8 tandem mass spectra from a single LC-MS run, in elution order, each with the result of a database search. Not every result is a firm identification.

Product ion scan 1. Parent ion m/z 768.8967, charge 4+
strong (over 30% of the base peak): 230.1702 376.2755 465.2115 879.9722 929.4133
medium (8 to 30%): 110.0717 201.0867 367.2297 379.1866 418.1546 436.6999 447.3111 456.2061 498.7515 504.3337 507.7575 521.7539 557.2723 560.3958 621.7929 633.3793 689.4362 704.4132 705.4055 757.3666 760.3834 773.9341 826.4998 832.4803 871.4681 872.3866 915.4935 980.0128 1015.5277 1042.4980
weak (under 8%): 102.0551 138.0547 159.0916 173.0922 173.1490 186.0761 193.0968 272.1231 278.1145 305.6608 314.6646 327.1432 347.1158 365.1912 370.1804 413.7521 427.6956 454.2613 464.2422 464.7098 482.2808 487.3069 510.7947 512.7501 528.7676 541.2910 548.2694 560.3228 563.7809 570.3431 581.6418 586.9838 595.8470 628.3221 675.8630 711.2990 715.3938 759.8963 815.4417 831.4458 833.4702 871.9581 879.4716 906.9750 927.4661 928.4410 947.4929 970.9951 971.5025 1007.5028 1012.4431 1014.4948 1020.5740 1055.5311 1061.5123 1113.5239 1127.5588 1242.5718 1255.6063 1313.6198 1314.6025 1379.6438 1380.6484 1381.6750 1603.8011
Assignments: y1 +K[+229.1629] = 376.28, y2 +Q = 504.33, y3 +E = 633.38, y4 +A = 704.41, y5 +Q = 832.48, y6 +D = 947.49, y9^2+ +K[+229.1629]QN = 773.93, y10^2+ +D = 831.45, y11^2+ +P = 879.97, y11^3+ = 586.98, y12^2+ +A = 915.49, y13^2+ +E = 980.01, y14^2+ +A = 1015.53, b1 +[+229.1629]-H = 367.23, b2 +S = 454.26, b3 +S = 541.29, b4 +S = 628.32, b4^2+ = 314.66, b5 +E = 757.37, b5^2+ = 379.19, b6 +D = 872.39, b6^2+ = 436.70, b7 +G = 929.41, b7^2+ = 465.21, b8 +L = 1042.50, b8^2+ = 521.75, b9^2+ +A = 557.27, b10 +E = 1242.57, b10^2+ = 621.79, b11 +A = 1313.62, y2-NH3 = 487.31, y5-NH3 = 815.44, y12-NH3^2+ = 906.98, y13-NH3^2+ = 971.50, b4-H2O^2+ = 305.66, b5-H2O^2+ = 370.18, b6-H2O^2+ = 427.70, b7-H2O^2+ = 456.21, b8-H2O^2+ = 512.75, b9-H2O^2+ = 548.27, int AE-CO = 173.09, int AE = 201.09, int AEA = 272.12, int PDK[+229.1629] = 570.34, int DK[+229.1629]QN = 715.39, int PDK[+229.1629]QND = 927.47, imm. E = 102.06, imm. H = 110.07, whole tag = 230.17
Best candidate: [+229.1629]-HSSSEDGLAEAPDK[+229.1629]QNDQAEQK[+229.1629] as its M+1 isotope (99%)
Explained intensity: 70%
Cleavages seen: 19 of 21
Observed mass: 3071.558 Da (M+1 peak)
Stretches of unproven order: K14-N16

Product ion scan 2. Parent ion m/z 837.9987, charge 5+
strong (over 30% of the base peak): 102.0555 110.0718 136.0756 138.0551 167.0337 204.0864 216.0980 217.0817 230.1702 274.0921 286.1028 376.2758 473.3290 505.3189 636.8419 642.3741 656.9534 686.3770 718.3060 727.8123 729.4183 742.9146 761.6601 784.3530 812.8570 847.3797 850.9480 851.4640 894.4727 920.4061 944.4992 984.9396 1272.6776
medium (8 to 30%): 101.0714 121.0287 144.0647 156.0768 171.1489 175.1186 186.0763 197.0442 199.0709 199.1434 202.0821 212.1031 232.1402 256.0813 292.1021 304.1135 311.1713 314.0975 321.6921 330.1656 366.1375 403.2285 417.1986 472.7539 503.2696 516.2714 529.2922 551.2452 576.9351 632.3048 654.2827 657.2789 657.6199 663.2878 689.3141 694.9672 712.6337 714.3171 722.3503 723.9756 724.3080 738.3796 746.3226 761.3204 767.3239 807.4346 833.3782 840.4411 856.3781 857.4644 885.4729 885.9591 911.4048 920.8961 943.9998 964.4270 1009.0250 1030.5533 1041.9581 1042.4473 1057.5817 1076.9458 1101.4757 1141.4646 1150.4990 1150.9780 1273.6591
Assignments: y1 +K[+229.1629] = 376.28, y2 +E = 505.32, y3 +H = 642.37, y3^2+ = 321.69, y4 +S = 729.42, y5 +Q = 857.46, y6 +S = 944.50, y6^2+ = 472.75, y7 +L = 1057.58, y7^2+ = 529.29, y9 +SQ = 1272.68, y9^2+ = 636.84, y10^2+ +V = 686.38, y11^2+ +L = 742.91, y12^2+ +E = 807.43, y13^2+ +S = 850.95, y14^2+ +S = 894.47, y15^2+ +V = 944.00, b3 +[+229.1629]-ASD = 503.27, b4 +E = 632.30, b6 +SN = 833.38, b7 +M = 964.43, b8 +H = 1101.48, b8^2+ = 551.25, b10^2+ +SH = 663.29, b11^2+ +E = 727.81, b12^2+ +I = 784.35, b13^2+ +G = 812.86, b14^2+ +S = 856.38, b15^2+ +Q = 920.41, b16^2+ +E = 984.94, b16^3+ = 656.95, b17^2+ +N = 1041.96, b17^3+ = 694.97, b18^3+ +S = 723.98, y5-NH3 = 840.44, y14-H2O^2+ = 885.47, y14-NH3^2+ = 885.96, b10-H2O^2+ = 654.28, b14-H2O^2+ = 847.38, b15-H2O^2+ = 911.40, b18-NH3^2+ = 1076.95, b19-NH3^2+ = 1141.46, int ES-H2O = 199.07, int SN = 202.08, int SQ = 216.10, int ES = 217.08, int SSE-H2O = 286.10, int SSE = 304.11, int SEL = 330.17, int SSEL = 417.20, imm. Q = 101.07, imm. E = 102.06, imm. H = 110.07, whole tag = 230.17, b18^3+ isotope = 724.31
Best candidate: [+229.1629]-ASDESNMHSHEIGSQENSEVSSELVSQLSQSHEK[+229.1629] as its M+1 isotope (75%); [+229.1629]-ASDESNMHSHEIGSQEN[+0.9840]SEVSSELVSQLSQSHEK[+229.1629] (20%)
Either deamidation, or the instrument picked a heavier isotope.
Observed mass: 4184.957 Da (M+1 peak)

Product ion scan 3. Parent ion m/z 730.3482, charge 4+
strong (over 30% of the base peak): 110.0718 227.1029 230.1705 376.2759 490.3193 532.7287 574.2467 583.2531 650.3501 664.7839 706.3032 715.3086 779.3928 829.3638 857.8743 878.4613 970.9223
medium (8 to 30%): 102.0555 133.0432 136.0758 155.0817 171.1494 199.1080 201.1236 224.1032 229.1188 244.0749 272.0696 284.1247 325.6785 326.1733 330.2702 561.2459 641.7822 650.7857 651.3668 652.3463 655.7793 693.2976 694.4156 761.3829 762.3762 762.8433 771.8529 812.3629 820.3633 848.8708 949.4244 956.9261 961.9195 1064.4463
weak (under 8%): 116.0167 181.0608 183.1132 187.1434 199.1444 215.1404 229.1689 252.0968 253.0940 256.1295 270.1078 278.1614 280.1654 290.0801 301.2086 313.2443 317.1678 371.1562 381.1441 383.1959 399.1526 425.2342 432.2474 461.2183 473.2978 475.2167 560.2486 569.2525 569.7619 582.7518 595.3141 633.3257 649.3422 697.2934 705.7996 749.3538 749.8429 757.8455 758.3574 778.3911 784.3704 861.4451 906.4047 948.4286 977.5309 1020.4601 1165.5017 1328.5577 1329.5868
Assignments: y1 +K[+229.1629] = 376.28, y2 +N = 490.32, y3 +C[+57.0215] = 650.35, y3^2+ = 325.68, y4 +E = 779.39, y5 +V = 878.46, y6 +V = 977.53, b1 +[+229.1629]-A = 301.21, b2 +M = 432.25, b3 +Y = 595.31, b5 +GC[+57.0215] = 812.36, b6 +H = 949.42, b6^2+ = 475.22, b7 +D = 1064.45, b7^2+ = 532.73, b8 +T = 1165.50, b8^2+ = 583.25, b9 +Y = 1328.56, b9^2+ = 664.78, b10^2+ +T = 715.31, b11^2+ +L = 771.85, b12^2+ +D = 829.36, b13^2+ +G = 857.87, b14^2+ +P = 906.40, b15^2+ +E = 970.92, b16^2+ +V = 1020.46, y2-NH3 = 473.30, y3-NH3 = 633.33, y3-NH3^2+ = 317.17, y4-H2O = 761.38, b8-H2O^2+ = 574.25, b9-H2O^2+ = 655.78, b10-H2O^2+ = 706.30, b11-H2O^2+ = 762.84, b12-H2O^2+ = 820.36, b13-H2O^2+ = 848.87, b15-H2O^2+ = 961.92, a5 = 784.37, int GP = 155.08, int VV-CO = 171.15, int TL-CO = 187.14, int PE-CO = 199.11, int VV = 199.14, int LD-CO = 201.12, int TL = 215.14, int PE = 227.10, int LD = 229.12, int HD = 253.09, int DGP = 270.11, int EC[+57.0215]-H2O = 272.07, int GPE = 284.12, int EC[+57.0215] = 290.08, int PEV = 326.17, int LDGP = 383.20, int DGPE = 399.15, imm. E = 102.06, imm. H = 110.07, imm. C(cam) = 133.04, imm. Y = 136.08, whole tag = 230.17
Best candidate: [+229.1629]-AMYGC[+57.0215]HDTYTLDGPEVVEC[+57.0215]NK[+229.1629] as its M+1 isotope (99%)
Explained intensity: 84%
Cleavages seen: 19 of 20
Protein: Beta-2-glycoprotein 1 (APOH, P33703)
Observed mass: 2917.364 Da (M+1 peak)
Stretches of unproven order: G4-C5

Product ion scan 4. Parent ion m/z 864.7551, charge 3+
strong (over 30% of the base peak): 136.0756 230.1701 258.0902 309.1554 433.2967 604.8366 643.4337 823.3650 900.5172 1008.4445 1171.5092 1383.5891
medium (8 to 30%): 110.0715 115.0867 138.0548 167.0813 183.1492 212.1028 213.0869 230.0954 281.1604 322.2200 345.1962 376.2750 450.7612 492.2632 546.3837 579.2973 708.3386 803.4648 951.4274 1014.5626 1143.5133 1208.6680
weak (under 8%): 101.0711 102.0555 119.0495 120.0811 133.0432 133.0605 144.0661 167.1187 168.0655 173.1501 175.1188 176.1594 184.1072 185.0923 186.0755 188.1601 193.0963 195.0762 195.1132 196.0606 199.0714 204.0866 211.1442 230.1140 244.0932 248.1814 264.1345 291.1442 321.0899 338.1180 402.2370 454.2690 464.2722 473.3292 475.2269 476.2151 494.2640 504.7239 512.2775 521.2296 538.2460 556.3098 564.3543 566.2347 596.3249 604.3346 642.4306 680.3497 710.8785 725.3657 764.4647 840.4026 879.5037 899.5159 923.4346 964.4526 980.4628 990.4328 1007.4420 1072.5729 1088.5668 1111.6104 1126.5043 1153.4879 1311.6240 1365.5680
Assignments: y1 +K[+229.1629] = 376.28, y2 +G = 433.30, y3 +I = 546.38, y4 +P = 643.43, y4^2+ = 322.22, y5 +C[+57.0215] = 803.46, y5^2+ = 402.24, y6 +P = 900.52, y6^2+ = 450.76, y7 +N = 1014.56, y8 +P = 1111.61, y8^2+ = 556.31, y9 +P = 1208.67, y9^2+ = 604.84, y11^2+ +PD = 710.88, b1 +[+229.1629]-D = 345.20, b2 +F = 492.26, b3 +S = 579.30, b4 +E = 708.34, b5 +D = 823.37, b6 +Q = 951.43, b7 +G = 1008.44, b8 +Y = 1171.51, b10 +PD = 1383.59, y9-NH3^2+ = 596.32, b7-H2O = 990.43, b8-H2O = 1153.49, b10-H2O = 1365.57, a2 = 464.27, a4 = 680.35, a6 = 923.43, a8 = 1143.51, int PP-CO = 167.12, int PI-CO = 183.15, int PN-CO = 184.11, int PD-CO = 185.09, int PP = 195.11, int PI = 211.14, int PN = 212.10, int PD = 213.09, int PC[+57.0215]-CO = 230.10, int DQ = 244.09, int PC[+57.0215] = 258.09, int PPN = 309.16, int PPNPC[+57.0215] = 566.23, imm. Q = 101.07, imm. E = 102.06, imm. F = 120.08, imm. C(cam) = 133.04, imm. Y = 136.08, whole tag = 230.17
Best candidate: [+229.1629]-DFSEDQGYPDPPNPC[+57.0215]PIGK[+229.1629] as its M+1 isotope (99%)
Explained intensity: 81%
Cleavages seen: 17 of 18
Protein: Neuroendocrine protein 7B2 (SCG5, A0A8P0SQV3)
Observed mass: 2591.243 Da (M+1 peak)
Stretches of unproven order: P9-D10

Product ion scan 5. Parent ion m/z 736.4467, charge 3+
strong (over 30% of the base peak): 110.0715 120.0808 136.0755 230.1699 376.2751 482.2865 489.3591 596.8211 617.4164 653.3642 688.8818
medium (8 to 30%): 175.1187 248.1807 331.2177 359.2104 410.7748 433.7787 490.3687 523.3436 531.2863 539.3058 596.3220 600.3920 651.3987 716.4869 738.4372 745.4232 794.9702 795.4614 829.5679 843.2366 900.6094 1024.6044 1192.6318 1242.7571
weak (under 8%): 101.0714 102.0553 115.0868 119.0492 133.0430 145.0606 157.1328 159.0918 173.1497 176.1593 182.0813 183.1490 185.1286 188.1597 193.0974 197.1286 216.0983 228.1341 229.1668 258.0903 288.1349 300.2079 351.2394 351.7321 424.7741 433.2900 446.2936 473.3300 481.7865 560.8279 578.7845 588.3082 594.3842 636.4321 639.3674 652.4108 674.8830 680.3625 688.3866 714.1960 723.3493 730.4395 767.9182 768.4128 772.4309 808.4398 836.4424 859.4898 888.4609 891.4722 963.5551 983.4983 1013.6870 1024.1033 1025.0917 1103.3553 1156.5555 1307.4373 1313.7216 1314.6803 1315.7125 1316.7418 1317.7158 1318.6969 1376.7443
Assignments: y1 +K[+229.1629] = 376.28, y2 +L = 489.36, y3 +Q = 617.42, y4 +V = 716.49, y5 +L = 829.57, y6 +A = 900.61, y7 +I = 1013.69, y9 +ND = 1242.76, b2^2+ +[+229.1629]-K[+229.1629]N = 351.24, b3^2+ +F = 424.77, b4 +N[+0.9840] = 963.56, b4^2+ = 482.29, b5^2+ +N = 539.31, b6 +D = 1192.63, b6^2+ = 596.82, b7^2+ +I = 653.36, b8 +A = 1376.74, b8^2+ = 688.88, b9^2+ +L = 745.42, y3-NH3 = 600.39, b6-NH3^2+ = 588.31, b8-NH3^2+ = 680.36, int IA-CO = 157.13, int IA = 185.13, int VQ = 228.13, imm. Q = 101.07, imm. F = 120.08, whole tag = 230.17
Best candidate: [+229.1629]-K[+229.1629]NFN[+0.9840]NDIALVQLK[+229.1629] as its M+2 isotope (85%)
Explained intensity: 58%
Cleavages seen: 11 of 12
Observed mass: 2206.318 Da (M+2 peak)
Stretches of unproven order: K1-N2

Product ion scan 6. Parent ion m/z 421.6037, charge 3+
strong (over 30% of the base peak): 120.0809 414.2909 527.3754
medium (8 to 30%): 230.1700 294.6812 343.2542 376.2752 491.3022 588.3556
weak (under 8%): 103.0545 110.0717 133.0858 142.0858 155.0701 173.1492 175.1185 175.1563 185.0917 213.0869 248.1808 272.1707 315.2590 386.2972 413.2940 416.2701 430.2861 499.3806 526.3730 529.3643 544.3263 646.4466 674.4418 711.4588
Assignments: y1 +K[+229.1629] = 376.28, y2 +D = 491.30, y3 +P = 588.36, y3^2+ = 294.68, b1 +[+229.1629]-L = 343.25, b2 +A = 414.29, b3 +L = 527.38, b4 +F = 674.44, a1 = 315.26, a2 = 386.30, a3 = 499.38, a4 = 646.45, int PD-CO = 185.09, int PD = 213.09, imm. F = 120.08, whole tag = 230.17
Best candidate: [+229.1629]-LALFPDK[+229.1629] as its M+1 isotope (99%)
Explained intensity: 91%
Cleavages seen: 6 of 6
Observed mass: 1261.789 Da (M+1 peak)
Stretches of unproven order: none

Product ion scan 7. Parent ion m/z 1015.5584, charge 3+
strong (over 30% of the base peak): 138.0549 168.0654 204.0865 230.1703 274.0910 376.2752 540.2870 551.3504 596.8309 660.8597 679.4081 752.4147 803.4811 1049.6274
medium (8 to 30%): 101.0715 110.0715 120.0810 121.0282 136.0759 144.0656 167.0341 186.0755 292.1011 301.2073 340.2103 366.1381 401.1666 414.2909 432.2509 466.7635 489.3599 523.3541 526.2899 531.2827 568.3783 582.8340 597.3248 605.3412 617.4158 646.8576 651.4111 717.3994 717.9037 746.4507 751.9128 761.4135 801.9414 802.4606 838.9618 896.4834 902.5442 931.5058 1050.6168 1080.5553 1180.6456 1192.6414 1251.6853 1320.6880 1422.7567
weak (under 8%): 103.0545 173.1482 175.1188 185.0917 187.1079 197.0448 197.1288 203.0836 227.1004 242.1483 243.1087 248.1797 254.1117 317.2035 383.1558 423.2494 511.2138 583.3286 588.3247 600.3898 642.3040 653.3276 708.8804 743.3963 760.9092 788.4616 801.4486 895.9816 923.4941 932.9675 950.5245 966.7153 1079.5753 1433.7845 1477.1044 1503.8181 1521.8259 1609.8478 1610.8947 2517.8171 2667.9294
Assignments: y1 +K[+229.1629] = 376.28, y2 +L = 489.36, y3 +Q = 617.42, y4 +E = 746.45, y5 +G = 803.48, y6 +V = 902.54, y7 +F = 1049.63, y8 +M = 1180.65, y9 +A = 1251.69, y11 +GN = 1422.76, y12 +V = 1521.83, y12^2+ = 761.41, b1 +[+229.1629]-A = 301.21, b2 +L = 414.29, b3 +H = 551.35, b4 +Q = 679.41, b4^2+ = 340.21, b6^2+ +PS = 432.25, b7 +S = 950.52, b8 +E = 1079.58, b8^2+ = 540.29, b9 +L = 1192.64, b9^2+ = 596.83, b10 +Q = 1320.69, b10^2+ = 660.86, b11 +L = 1433.78, b11^2+ = 717.40, b12^2+ +S = 760.91, b14^2+ +VG = 838.96, b15^2+ +N = 895.98, b16^2+ +A = 931.51, y3-NH3 = 600.39, b6-H2O^2+ = 423.25, b7-H2O^2+ = 466.76, b8-H2O^2+ = 531.28, b9-NH3^2+ = 588.32, b11-NH3^2+ = 708.88, b12-NH3 = 1503.82, b12-H2O^2+ = 751.91, b12-NH3^2+ = 752.41, b13-H2O^2+ = 801.45, b13-NH3^2+ = 801.94, a3 = 523.35, a4 = 651.41, int PS = 185.09, int SV = 187.11, int AM = 203.08, int LQ = 242.15, int GNA = 243.11, int PSSE = 401.17, int PSSELQ = 642.30, imm. Q = 101.07, imm. H = 110.07, imm. F = 120.08, whole tag = 230.17, b11^2+ isotope = 717.90, b15^2+ isotope = 896.48
Best candidate: [+229.1629]-ALHQPSSELQLSVGNAMFVGEQLK[+229.1629] as its M+3 isotope (99%)
Explained intensity: 65%
Cleavages seen: 22 of 23
Protein: Serpin family A member 3 (SERPINA3, A0A8P0NIS8)
Observed mass: 3043.653 Da (M+3 peak)
Stretches of unproven order: P5-S6

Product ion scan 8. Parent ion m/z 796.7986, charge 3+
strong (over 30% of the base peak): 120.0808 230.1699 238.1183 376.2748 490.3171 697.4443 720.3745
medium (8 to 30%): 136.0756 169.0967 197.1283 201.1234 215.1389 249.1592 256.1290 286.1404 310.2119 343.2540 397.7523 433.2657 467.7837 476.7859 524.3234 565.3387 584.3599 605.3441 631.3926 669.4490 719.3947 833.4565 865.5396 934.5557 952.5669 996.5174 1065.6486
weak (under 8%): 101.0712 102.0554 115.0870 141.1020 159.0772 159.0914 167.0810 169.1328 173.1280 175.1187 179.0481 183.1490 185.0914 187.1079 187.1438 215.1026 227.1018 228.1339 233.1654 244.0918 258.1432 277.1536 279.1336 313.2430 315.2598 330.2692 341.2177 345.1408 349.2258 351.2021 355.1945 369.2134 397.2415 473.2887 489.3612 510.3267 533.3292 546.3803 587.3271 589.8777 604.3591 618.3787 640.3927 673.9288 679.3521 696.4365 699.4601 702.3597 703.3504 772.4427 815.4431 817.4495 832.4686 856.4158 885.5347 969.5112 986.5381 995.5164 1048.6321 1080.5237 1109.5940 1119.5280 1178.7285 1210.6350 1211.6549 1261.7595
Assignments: y1 +K[+229.1629] = 376.27, y2 +N = 490.32, y3 +N[+0.9840] = 605.34, y4 +D = 720.37, y5 +L = 833.46, y6 +Y = 996.52, y7 +L = 1109.59, b1 +[+229.1629]-L = 343.25, b4 +PSG = 584.36, b5 +L = 697.44, b7 +PA = 865.54, b8 +S = 952.57, b9 +L = 1065.65, b10 +L = 1178.73, y2-NH3 = 473.29, y4-H2O = 702.36, y4-NH3 = 703.35, y5-H2O = 815.44, b8-H2O = 934.56, b11-H2O = 1261.76, a1 = 315.26, a5 = 669.45, int PA-CO = 141.10, int AS = 159.08, int PS-H2O = 167.08, int PA = 169.10, int SL-CO = 173.13, int PS = 185.09, int LT-CO = 187.14, int LT-H2O = 197.13, int SL = 201.12, int LT = 215.14, int PAS-H2O = 238.12, int LY-CO = 249.16, int PAS = 256.13, int SGL = 258.14, int LY = 277.15, int PSGL = 355.19, int LPAS = 369.21, imm. Y = 136.08, whole tag = 230.17
Best candidate: [+229.1629]-LPSGLPASLLTLYLDN[+0.9840]NK[+229.1629] (95%)
Explained intensity: 66%
Cleavages seen: 14 of 17
Protein: Lumican (LUM, A0A8C0SV20)
Observed mass: 2387.374 Da
Stretches of unproven order: P2-G4, P6-A7

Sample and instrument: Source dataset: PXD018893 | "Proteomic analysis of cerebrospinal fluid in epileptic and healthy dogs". This one is from Canis lupus familiaris. Cerebrospinal fluid proteomes of healthy dogs, dogs with idiopathic epilepsy with or without antiepileptic medication, and dogs with seizures due to structural brain abnormalities were compared. Individual samples were TMT-labelled and multiplexed with a pooled internal standard. Experimental condition: material: cerebrospinal fluid. Protease used: trypsin. Which instrument? Q Exactive Plus.